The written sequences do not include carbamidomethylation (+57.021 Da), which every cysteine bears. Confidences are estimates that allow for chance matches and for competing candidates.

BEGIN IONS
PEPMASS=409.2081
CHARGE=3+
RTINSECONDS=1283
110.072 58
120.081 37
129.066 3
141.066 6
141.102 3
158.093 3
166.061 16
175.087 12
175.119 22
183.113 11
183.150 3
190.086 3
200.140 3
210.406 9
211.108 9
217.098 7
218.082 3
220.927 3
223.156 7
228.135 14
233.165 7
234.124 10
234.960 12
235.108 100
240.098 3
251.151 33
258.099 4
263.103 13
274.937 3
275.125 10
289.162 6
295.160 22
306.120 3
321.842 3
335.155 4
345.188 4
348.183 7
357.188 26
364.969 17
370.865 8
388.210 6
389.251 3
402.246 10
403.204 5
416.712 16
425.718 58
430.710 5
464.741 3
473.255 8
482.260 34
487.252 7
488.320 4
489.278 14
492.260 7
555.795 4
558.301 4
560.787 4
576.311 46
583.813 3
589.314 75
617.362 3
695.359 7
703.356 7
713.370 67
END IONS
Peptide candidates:
#1 DFIHHSSLNR (confident)
Mods: none | Calculated monoisotopic mass: 1224.6000 Da | Source protein: Zinc finger protein 14 (ZNF14, P17017) | Location: 111-120 | Precursor neutral mass: 1224.602 Da
Fragment matches: immonium H at 110.072, immonium F at 120.081, y1-NH3 at 158.093, y1 at 175.119, internal LN-CO at 200.140, internal IH-CO at 223.156, internal LN at 228.135, a2 at 235.108, internal IH at 251.151, b2 at 263.103, internal HH at 275.125, y2 at 289.162, y8^3+ at 321.842, y6-H2O^2+ at 348.183, y6^2+ at 357.188, y9^3+ at 370.865, internal IHH at 388.210, y3 at 402.246, precursor-H2O^3+ at 403.204, y7-H2O^2+ at 416.712, y7^2+ at 425.718, y8-H2O^2+ at 473.255, y8^2+ at 482.260, y4 at 489.278, y9^2+ at 555.795, y5-H2O at 558.301, y5 at 576.311, y6-H2O at 695.359, y6 at 713.370

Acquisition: The material is from Homo sapiens. Conditions of this sample: strain: U2OS; material: cells; method: Q Exactive HF; fraction: F4. The digest was prepared with trypsin. Which fragmentation method? HCD.